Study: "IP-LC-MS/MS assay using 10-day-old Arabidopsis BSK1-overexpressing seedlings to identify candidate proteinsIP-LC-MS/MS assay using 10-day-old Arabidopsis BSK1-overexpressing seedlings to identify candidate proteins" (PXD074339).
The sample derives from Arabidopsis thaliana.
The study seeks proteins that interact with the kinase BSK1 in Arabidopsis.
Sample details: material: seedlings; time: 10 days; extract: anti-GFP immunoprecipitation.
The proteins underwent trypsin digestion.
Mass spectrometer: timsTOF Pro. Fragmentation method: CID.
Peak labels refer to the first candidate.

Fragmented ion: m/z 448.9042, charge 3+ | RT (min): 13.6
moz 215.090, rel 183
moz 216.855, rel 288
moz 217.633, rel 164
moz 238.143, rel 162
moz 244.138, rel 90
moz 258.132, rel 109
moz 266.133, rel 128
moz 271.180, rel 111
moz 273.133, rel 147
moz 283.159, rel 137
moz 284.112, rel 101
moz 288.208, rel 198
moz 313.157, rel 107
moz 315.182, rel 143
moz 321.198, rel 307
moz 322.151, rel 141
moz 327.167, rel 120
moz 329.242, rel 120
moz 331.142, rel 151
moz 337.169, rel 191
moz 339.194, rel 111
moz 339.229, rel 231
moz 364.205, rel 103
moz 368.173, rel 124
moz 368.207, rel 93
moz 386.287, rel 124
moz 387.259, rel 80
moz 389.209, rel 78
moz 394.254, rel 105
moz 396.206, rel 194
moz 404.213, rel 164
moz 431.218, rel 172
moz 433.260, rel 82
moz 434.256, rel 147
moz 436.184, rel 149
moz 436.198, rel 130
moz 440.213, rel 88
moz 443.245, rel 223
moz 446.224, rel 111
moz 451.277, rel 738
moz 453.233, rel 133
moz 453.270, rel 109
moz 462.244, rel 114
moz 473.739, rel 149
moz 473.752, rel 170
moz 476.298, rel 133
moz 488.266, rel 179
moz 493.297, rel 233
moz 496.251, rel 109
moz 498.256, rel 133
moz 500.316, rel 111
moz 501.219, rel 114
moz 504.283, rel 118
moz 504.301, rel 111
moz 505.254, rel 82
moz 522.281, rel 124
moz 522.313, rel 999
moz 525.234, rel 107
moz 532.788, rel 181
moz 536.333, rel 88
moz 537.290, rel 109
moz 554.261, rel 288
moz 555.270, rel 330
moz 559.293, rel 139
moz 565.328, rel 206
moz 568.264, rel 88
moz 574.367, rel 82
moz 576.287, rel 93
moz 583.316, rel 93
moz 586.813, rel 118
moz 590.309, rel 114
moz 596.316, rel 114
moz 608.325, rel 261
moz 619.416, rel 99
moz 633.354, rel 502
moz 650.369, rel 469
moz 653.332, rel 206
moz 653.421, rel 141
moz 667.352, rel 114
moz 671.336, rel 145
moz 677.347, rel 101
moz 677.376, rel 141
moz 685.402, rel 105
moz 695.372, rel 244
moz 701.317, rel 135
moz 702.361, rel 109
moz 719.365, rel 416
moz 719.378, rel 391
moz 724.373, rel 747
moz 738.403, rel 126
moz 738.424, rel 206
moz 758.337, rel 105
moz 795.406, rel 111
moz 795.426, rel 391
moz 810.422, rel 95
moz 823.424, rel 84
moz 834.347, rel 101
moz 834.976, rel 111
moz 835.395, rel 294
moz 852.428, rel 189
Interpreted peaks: [(288.208, "y2 +LR"), (451.277, "y3 +Y"), (522.313, "y4 +A"), (650.369, "y5 +Q"), (852.428, "y7 +DS"), (266.133, "b2 +HQ"), (493.297, "b4 +KV"), (608.325, "b5 +D"), (823.424, "b7 +SQ"), (271.180, "y2-NH3"), (433.260, "y3-H2O"), (504.301, "y4-H2O"), (238.143, "b4-H2O^2"), (590.309, "b5-H2O"), (677.347, "b6-H2O"), (795.426, "a7")]
Proposed peptides:
#1 HQKVDSQAYLR [high, 98%]
Chemical formula: C58H93N19O18 | Calculated mass: 1343.6946 Da | Explained intensity: 25% | Bonds covered: 7 of 10 | Observed mass: 1343.691 Da | Order not fixed by the main ion series: H1-Q2, K3-V4, L10-R11